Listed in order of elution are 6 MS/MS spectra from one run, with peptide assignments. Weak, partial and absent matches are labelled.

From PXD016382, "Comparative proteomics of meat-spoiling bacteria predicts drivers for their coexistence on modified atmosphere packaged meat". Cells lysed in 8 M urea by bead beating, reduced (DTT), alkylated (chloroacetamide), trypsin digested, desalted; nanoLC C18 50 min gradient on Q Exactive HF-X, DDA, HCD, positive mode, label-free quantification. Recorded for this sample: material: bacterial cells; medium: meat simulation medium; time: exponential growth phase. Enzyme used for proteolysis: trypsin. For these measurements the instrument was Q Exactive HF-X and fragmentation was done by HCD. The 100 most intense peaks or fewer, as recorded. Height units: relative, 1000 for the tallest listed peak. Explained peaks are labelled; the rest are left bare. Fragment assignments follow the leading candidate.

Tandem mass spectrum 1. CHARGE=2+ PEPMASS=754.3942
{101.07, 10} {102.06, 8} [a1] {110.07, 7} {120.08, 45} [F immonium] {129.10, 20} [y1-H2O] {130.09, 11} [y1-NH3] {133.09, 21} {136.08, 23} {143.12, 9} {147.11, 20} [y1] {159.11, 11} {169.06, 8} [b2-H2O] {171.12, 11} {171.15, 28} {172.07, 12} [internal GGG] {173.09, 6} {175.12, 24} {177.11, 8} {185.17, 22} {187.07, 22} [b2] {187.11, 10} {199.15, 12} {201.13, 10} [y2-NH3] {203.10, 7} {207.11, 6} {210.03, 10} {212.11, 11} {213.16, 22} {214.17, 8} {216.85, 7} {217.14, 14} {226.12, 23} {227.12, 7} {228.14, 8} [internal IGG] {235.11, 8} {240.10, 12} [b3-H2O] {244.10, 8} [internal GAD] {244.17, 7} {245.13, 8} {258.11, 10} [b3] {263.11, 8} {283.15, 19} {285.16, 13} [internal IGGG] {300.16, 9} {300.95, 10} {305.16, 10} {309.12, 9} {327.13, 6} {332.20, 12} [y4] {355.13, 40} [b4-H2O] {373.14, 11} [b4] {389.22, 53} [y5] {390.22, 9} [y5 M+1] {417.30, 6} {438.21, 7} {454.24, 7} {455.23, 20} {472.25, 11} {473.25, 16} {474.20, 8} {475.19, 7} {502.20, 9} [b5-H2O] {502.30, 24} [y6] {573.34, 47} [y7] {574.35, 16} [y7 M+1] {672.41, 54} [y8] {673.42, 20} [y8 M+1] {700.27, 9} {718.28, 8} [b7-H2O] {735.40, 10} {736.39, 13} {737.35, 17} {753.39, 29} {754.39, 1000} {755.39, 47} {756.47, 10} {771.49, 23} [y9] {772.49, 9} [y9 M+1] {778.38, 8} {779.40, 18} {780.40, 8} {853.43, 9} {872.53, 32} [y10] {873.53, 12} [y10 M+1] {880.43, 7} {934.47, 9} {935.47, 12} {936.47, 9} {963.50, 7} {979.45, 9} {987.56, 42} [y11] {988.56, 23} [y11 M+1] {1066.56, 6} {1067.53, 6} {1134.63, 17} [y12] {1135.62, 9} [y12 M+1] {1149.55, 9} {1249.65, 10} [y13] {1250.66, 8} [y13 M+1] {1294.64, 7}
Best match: EGADFDTVVAIGGGAK selected as M+1
Confidence: fair, 65%
Also possible: EGAN[Deamidated]FDTVVAIGGGAK selected as M+1 (speculative, 25%)

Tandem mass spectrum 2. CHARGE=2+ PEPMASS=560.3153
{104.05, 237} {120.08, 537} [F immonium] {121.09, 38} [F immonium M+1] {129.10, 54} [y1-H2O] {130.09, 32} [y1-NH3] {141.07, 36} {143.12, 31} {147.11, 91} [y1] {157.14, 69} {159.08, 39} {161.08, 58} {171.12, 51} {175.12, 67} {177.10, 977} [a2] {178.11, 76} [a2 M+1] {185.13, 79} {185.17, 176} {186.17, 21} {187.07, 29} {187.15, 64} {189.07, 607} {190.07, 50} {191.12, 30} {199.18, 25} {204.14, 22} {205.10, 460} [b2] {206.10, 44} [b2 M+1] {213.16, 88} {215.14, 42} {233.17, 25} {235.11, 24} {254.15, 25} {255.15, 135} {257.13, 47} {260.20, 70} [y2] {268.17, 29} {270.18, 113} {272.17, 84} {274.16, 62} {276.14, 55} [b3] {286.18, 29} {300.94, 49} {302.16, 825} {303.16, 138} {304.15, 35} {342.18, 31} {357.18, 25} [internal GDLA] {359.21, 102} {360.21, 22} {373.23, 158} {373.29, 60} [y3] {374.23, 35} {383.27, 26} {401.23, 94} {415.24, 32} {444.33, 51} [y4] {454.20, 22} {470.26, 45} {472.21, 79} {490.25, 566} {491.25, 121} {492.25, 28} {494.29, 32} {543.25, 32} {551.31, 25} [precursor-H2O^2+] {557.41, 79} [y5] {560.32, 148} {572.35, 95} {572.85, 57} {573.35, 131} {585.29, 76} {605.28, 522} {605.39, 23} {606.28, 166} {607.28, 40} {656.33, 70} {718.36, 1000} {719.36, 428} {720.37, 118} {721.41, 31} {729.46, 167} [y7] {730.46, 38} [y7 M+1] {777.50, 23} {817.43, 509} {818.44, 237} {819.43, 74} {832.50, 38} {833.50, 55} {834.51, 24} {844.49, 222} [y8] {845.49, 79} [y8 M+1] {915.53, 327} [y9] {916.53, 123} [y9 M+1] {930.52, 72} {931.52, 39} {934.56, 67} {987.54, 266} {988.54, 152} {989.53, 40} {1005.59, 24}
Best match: GFAN[Deamidated]GDLALIK
Confidence: firm, 99%

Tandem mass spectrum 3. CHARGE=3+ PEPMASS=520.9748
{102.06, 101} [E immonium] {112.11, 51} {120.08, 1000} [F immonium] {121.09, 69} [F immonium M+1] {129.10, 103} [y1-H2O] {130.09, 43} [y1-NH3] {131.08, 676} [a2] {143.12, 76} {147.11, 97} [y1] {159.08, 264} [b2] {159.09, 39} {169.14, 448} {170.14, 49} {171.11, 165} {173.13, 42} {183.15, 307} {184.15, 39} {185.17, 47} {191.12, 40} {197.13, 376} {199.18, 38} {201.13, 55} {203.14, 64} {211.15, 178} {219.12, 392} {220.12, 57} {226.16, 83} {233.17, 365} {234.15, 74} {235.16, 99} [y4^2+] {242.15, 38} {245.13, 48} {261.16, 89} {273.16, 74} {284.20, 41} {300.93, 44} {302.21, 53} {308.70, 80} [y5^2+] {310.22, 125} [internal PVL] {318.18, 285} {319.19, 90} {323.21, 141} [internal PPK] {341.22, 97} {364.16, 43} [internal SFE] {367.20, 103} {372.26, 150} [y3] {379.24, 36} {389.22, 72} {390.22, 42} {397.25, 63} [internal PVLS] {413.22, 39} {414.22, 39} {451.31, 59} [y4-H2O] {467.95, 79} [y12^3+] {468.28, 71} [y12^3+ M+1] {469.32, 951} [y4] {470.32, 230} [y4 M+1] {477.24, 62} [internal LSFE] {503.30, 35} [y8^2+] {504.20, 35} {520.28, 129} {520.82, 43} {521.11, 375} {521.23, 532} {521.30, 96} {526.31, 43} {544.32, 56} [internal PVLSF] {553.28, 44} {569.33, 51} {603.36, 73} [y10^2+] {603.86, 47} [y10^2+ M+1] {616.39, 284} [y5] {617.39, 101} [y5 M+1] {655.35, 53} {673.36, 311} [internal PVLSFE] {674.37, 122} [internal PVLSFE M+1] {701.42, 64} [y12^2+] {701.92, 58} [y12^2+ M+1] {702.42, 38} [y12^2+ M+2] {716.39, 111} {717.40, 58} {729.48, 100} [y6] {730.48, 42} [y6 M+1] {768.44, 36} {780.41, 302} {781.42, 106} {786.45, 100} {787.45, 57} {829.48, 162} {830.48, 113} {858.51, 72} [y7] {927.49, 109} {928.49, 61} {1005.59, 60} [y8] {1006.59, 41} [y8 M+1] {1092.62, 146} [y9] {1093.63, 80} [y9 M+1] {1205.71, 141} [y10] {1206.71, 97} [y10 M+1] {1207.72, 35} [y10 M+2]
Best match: SAPVLSFEIFPPKK selected as M+1
Confidence: firm, 99%

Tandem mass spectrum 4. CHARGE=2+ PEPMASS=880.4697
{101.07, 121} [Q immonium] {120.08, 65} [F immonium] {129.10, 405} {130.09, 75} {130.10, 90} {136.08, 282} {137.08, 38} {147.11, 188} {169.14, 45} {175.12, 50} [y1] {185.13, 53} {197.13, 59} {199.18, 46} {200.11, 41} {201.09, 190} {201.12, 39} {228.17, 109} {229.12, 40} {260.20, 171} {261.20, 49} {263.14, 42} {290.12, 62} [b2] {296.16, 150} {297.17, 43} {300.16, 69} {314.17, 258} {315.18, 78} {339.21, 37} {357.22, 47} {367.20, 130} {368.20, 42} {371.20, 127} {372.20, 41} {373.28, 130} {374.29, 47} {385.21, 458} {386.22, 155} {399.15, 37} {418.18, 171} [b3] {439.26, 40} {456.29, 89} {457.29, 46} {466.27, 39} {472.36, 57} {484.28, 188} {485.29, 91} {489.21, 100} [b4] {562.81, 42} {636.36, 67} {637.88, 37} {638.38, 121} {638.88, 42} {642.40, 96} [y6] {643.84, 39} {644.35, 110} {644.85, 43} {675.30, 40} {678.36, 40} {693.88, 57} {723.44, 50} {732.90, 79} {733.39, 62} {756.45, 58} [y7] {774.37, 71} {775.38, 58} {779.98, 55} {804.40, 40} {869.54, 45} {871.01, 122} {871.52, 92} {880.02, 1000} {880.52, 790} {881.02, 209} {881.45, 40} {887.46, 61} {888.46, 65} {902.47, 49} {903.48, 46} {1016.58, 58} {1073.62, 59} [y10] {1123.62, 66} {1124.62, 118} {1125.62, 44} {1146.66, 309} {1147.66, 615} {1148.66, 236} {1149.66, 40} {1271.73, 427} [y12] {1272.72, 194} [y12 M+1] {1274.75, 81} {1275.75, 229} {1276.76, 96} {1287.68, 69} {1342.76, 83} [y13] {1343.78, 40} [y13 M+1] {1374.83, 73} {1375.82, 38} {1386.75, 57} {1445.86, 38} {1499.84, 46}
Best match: W[Dioxidation]AQAPTGFLNPVTGIR
Confidence: good, 90%

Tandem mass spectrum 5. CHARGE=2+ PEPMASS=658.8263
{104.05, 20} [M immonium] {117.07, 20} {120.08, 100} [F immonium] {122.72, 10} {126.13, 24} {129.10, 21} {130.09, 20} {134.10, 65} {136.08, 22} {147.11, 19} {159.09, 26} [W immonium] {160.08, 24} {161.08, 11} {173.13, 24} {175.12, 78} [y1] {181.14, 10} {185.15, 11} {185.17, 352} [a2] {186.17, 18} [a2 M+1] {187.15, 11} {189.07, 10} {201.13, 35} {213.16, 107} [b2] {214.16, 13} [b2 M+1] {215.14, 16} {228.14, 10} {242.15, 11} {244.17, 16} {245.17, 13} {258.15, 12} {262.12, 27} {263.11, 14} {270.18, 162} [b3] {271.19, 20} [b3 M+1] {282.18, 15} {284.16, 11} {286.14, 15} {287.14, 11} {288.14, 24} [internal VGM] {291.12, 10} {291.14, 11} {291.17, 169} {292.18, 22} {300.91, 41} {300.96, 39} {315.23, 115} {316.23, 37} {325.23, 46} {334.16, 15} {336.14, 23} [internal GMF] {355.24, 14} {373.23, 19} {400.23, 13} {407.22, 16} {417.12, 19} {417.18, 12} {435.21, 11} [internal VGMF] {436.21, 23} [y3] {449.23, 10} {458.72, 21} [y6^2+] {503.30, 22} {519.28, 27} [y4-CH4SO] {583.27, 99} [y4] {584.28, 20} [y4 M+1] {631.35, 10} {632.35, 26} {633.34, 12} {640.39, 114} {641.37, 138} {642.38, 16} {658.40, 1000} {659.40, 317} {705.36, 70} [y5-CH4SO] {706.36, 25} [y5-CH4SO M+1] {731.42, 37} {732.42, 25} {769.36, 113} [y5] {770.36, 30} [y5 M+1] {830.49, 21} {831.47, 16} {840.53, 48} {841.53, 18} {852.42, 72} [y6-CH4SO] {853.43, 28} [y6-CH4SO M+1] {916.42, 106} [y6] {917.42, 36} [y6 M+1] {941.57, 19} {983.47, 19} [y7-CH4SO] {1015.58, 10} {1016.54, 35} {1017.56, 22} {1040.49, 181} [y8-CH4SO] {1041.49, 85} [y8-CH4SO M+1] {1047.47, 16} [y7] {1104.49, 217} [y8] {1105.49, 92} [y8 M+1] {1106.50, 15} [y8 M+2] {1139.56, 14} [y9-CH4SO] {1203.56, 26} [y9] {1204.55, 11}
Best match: IVGMFWFM[Oxidation]NR
Confidence: firm, 99%

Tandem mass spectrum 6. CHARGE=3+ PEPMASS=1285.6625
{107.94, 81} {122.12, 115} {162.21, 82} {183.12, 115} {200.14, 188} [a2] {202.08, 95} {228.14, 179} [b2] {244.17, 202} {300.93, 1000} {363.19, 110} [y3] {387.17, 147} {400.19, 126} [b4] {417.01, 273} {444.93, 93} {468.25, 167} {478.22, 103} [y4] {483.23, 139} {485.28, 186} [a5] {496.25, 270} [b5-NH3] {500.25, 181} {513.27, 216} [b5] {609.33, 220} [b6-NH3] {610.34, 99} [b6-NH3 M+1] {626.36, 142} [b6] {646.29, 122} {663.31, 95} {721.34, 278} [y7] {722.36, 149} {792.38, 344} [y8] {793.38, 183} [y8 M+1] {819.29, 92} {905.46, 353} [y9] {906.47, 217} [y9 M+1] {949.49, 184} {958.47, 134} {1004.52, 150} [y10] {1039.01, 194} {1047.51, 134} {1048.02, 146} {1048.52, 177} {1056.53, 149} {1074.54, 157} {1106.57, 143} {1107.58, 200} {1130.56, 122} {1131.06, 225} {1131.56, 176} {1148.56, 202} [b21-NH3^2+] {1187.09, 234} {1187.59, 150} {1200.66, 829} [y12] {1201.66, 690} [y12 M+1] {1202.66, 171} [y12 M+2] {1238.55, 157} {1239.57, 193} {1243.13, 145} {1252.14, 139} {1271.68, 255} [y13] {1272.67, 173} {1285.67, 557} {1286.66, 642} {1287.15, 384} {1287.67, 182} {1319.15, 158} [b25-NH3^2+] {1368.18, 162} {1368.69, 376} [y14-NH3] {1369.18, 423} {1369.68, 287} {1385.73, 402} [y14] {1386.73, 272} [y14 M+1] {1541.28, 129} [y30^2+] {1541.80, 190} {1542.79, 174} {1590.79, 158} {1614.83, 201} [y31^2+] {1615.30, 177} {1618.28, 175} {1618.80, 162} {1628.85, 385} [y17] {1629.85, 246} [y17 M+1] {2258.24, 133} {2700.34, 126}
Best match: QVDGIIFMGNELDHEVVN[Deamidated]TISGVNAPVVLAGSVDSEK selected as M+1
Confidence: tentative, 45%
Also possible: QVDGIIFMGN[Deamidated]ELDHEVVNTISGVNAPVVLAGSVDSEK selected as M+1 (tentative, 40%)